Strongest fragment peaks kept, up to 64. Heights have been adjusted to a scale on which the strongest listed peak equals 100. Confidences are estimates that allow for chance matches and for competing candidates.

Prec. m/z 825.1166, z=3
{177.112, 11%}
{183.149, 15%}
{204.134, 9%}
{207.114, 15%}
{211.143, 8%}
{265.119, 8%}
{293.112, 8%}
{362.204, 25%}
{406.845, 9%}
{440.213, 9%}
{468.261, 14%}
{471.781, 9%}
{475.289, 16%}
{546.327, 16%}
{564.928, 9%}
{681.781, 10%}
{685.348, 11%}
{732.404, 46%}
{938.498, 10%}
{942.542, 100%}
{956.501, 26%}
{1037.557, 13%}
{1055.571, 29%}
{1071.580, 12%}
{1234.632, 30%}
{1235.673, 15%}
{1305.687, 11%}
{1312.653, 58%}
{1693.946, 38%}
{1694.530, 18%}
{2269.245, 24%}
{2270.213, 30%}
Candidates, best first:
1) GLSAEQVASLVLAYEPIWAIGTGK (near certain)
Modifications: none
Calculated monoisotopic mass: 2472.3264 Da
Precursor error: +0.6 ppm
Explained intensity: 69%
Measured neutral mass: 2472.328 Da
Cleavage: one end was not made by the enzyme
Peak assignments: 183.149 -> int. PI-CO, 204.134 -> y2, 211.143 -> int. PI, 265.119 -> int. YE-CO, 293.112 -> int. YE, 362.204 -> y4, 440.213 -> b5-H2O, 468.261 -> int. PIWA, 471.781 -> y9++, 475.289 -> y5, 546.327 -> y6, 685.348 -> b7, 732.404 -> y7, 938.498 -> b10-H2O, 942.542 -> y9, 956.501 -> b10, 1037.557 -> b11-H2O, 1055.571 -> b11, 1071.580 -> y10, 1234.632 -> y11, 1305.687 -> y12, 2270.213 -> b22

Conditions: The digest was prepared with trypsin. Measurements were performed with Q Exactive HF as the instrument.